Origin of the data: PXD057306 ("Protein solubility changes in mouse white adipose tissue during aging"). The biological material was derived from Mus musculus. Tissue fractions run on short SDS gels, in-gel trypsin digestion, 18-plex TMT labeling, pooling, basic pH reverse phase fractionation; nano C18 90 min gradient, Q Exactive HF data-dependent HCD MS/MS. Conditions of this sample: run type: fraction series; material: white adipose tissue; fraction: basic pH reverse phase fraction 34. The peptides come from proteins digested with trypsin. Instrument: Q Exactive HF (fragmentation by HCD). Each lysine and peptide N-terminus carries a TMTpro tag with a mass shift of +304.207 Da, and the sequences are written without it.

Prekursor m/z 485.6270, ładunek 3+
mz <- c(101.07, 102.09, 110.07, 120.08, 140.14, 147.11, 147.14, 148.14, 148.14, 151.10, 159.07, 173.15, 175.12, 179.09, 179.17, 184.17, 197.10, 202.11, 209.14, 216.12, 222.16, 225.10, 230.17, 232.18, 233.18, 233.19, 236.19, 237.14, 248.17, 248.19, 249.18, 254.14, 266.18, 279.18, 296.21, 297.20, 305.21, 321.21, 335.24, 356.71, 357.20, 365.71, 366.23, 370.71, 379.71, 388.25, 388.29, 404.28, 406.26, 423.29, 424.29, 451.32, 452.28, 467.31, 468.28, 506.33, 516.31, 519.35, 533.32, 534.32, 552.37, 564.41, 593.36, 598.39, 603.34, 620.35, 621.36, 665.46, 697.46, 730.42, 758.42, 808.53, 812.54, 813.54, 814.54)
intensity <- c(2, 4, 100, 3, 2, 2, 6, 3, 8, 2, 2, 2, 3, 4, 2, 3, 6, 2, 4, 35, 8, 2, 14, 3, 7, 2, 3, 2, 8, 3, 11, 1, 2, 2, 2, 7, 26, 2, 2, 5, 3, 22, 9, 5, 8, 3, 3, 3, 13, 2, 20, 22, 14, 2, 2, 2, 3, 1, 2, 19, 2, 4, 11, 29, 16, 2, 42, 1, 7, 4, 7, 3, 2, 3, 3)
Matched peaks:
| m/z | ion |
|---|---|
| 101.07 | imm(Q) |
| 110.07 | imm(H) |
| 120.08 | imm(F) |
| 197.10 | SH-28 internal |
| 209.14 | HV-28 internal |
| 225.10 | SH internal |
| 237.14 | HV internal |
| 305.21 | intact tag |
| 370.71 | b4-18^2 |
| 379.71 | b4^2 |
| 406.26 | b1 |
| 451.32 | y1 |
| 506.33 | a2 |
| 516.31 | b2-18 |
| 534.32 | b2 |
| 593.36 | a3 |
| 598.39 | y2 |
| 603.34 | b3-18 |
| 621.36 | b3 |
| 697.46 | y3 |
| 730.42 | a4 |
| 758.42 | b4 |
Match: TQSHVFK (firm)
Mods: only the fixed ones | Mass error: +3.7 ppm | Residues whose order the peaks leave open: none